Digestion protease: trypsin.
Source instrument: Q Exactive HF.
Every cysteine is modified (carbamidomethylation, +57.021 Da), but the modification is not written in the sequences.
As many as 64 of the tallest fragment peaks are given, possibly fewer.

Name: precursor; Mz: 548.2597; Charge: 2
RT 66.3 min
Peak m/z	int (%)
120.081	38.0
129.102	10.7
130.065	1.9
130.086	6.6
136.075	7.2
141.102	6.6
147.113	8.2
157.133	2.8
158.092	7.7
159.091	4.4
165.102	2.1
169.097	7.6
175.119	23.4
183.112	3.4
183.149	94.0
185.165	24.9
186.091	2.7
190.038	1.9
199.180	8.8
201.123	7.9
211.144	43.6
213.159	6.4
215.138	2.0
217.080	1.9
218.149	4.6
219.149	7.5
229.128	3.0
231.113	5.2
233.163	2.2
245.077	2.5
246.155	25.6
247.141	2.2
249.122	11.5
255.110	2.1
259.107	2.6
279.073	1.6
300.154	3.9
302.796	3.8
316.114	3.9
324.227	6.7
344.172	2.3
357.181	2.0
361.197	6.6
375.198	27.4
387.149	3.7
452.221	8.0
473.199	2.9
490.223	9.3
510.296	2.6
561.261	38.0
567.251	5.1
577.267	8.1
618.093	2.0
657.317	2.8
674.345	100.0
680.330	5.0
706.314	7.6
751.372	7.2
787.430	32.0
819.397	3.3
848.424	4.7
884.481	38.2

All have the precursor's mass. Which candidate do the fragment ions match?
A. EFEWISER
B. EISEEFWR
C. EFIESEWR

C

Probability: 0.98
Annotated peaks: 120.081 imm F | 175.119 y1 | 249.122 a2 | 577.267 y4 | 158.092 y1-17 | 706.314 y5 | 361.197 y2 | 159.091 imm W | 819.397 y6 | 259.107 b2-18 | 344.172 y2-17
Apparently also in the isolation window: LVPIIADEAR, charge 2, m/z 548.82; its peaks: 213.159 b2 | 246.155 y2 | 375.198 y3 | 490.223 y4 | 561.261 y5 | 674.345 y6 | 787.430 y7 | 884.481 y8